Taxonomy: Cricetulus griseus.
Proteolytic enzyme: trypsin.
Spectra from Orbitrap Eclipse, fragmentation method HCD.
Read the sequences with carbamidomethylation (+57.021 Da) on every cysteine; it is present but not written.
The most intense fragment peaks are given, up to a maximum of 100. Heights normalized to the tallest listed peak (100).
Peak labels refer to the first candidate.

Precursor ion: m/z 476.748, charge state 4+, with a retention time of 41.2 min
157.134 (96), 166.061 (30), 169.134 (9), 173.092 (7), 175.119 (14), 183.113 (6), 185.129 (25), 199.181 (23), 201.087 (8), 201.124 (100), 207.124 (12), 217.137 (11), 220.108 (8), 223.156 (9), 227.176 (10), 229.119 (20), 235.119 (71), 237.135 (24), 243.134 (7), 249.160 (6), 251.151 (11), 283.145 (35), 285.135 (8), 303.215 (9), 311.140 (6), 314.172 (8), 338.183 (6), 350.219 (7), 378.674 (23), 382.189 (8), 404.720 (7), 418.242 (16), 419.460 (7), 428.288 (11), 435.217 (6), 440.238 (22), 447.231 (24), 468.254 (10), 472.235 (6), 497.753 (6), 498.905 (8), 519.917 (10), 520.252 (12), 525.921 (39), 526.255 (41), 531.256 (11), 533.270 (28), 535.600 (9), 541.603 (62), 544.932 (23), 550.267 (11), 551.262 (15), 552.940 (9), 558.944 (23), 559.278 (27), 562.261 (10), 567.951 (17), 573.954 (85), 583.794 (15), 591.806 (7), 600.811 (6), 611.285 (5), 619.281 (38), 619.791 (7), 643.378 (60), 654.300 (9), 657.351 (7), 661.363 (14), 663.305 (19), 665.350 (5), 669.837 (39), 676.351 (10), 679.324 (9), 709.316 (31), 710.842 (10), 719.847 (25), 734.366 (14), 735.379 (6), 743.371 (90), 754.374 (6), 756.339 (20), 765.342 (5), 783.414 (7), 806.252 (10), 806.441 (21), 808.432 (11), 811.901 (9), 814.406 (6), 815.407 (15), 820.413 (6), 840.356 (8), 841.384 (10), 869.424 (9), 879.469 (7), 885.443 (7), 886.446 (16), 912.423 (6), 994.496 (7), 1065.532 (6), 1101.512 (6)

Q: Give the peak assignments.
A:
y2	303.215
y3	418.242
y4	533.270
y5	661.363
y6	808.432
y6 2+	404.720
y7	879.469
y7 2+	440.238
y8	994.496
y8 2+	497.753
y9	1065.532
y10 2+	583.794
y12 2+	669.837
y13 2+	743.371
y14 2+	811.901
y14 3+	541.603
y15 3+	573.954
b2	185.129
y13-H2O 2+	734.366
a2	157.134
internal PHF	382.189

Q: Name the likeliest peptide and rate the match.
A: AIPHFTATADAFKDDRK
Estimated probability: 99%

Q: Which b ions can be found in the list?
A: b2.

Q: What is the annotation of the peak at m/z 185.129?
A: m/z 185.129, ion b2, the first 2 residues (AI), charge 1+.

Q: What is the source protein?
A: Protein disulfide-isomerase A5 (H671_4g11747, A0A061I5T5), residues 490 to 506 (not unique: other genes encoding it, 2).